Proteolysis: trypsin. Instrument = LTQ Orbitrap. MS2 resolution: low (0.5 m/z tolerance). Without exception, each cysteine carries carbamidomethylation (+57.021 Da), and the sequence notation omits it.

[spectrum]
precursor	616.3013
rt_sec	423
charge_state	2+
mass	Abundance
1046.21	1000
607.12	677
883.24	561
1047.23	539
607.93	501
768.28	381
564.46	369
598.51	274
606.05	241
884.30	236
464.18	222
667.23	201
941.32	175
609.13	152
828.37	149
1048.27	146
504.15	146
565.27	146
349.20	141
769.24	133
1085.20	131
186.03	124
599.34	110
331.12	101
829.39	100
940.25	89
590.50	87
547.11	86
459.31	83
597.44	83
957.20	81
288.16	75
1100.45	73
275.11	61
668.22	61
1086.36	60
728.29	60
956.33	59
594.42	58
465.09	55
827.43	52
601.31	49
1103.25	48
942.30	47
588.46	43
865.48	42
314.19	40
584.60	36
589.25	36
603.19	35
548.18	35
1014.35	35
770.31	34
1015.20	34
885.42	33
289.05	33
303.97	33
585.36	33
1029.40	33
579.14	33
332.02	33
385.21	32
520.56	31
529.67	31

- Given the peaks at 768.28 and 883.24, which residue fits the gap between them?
  The separation is 114.96, consistent with aspartate (D) at residue mass 115.03.

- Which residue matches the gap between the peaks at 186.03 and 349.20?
  That is a gap of 163.17, so it matches tyrosine (Y) (residue mass 163.06).

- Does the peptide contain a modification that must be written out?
  No.

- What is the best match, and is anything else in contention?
    GKYDTYTQGAK 0.99

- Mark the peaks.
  [(186.03, "b2"), (275.11, "y3"), (331.12, "b3-H2O"), (349.20, "b3"), (464.18, "b4"), (465.09, "b4 M+1"), (504.15, "y5"), (547.11, "b5-H2O"), (607.12, "p-H2O^2"), (667.23, "y6"), (668.22, "y6 M+1"), (728.29, "b6"), (768.28, "y7"), (769.24, "y7 M+1"), (883.24, "y8"), (884.30, "y8 M+1"), (940.25, "b8-NH3"), (957.20, "b8"), (1014.35, "b9"), (1029.40, "y9-NH3"), (1046.21, "y9"), (1047.23, "y9 M+1"), (1085.20, "b10"), (1086.36, "b10 M+1")]

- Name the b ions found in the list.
  b2, b3, b4, b6, b8, b9 and b10.